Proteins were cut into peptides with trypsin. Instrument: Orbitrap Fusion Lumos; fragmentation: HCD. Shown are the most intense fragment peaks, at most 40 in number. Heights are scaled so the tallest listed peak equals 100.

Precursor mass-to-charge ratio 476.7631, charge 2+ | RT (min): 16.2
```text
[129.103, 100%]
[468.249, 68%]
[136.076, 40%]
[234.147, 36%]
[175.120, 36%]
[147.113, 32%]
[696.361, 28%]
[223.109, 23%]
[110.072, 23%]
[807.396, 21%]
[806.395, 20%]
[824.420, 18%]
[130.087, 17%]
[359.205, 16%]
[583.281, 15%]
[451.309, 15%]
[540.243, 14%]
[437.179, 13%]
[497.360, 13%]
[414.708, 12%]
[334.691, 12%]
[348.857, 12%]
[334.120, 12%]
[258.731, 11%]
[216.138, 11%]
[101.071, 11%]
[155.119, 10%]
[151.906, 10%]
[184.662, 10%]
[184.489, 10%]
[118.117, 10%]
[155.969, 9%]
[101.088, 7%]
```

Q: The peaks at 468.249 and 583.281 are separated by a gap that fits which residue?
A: The gap amounts to 115.032; the matching residue is aspartate (D) at residue mass 115.027.

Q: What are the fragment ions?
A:
mz,ion
147.113,y1 +K
234.147,y2 +S
468.249,y4 +AY
583.281,y5 +D
696.361,y6 +L
824.420,y7 +Q
129.103,y1-H2O
130.087,y1-NH3
216.138,y2-H2O
807.396,y7-NH3
101.071,immonium Q
136.076,immonium Y

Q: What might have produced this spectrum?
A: KQLDAYSK [99%]

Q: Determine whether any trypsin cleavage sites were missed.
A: 1 (after K1).